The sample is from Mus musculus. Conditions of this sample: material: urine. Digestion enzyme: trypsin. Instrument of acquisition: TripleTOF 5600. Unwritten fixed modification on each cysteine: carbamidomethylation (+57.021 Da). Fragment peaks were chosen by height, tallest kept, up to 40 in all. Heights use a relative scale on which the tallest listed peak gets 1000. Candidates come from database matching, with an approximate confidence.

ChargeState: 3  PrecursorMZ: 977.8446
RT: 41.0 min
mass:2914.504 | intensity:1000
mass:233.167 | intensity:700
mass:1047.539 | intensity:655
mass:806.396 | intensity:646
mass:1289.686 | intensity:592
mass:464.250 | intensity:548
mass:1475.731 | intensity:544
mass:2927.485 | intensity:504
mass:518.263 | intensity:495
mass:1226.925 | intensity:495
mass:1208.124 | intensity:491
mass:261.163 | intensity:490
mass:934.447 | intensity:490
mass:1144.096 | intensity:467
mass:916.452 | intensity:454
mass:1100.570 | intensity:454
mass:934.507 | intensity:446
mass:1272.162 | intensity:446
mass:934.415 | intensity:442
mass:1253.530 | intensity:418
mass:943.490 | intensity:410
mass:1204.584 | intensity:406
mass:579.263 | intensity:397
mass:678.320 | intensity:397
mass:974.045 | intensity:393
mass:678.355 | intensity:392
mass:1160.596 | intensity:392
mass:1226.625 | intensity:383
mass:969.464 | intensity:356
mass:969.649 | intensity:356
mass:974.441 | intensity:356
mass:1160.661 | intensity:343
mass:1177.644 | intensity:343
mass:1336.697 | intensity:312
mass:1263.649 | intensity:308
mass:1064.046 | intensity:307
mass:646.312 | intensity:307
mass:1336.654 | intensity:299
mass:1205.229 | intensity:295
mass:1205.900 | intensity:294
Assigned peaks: 464.250 = y4, 261.163 = b2, 518.263 = b4, 646.312 = b5, 1100.570 = b9, 943.490 = b15(2+), 1064.046 = b17(2+), 1177.644 = b19(2+), 916.452 = y8-NH3, 969.464 = b8-H2O, 934.507 = b15-H2O(2+), 233.167 = a2
Top candidate: FLEQQNQVLQTKWELLQQVNTSTR
Confidence: 90%
PTMs: none; Chemical formula: C129H207N37O41; Theoretical neutral mass: 2930.5250 Da; Mass error: -4.4 ppm; Cleavages seen: 8 of 23; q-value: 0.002; Source protein: Keratin, type II cytoskeletal 1b (Krt77, Q6IFZ6); Observed mass: 2930.512 Da; Residues the ladder does not order: F1-L2, E3-Q4, N6-L9, Q10-L15, L16-Q17, Q18-V19, T21-R24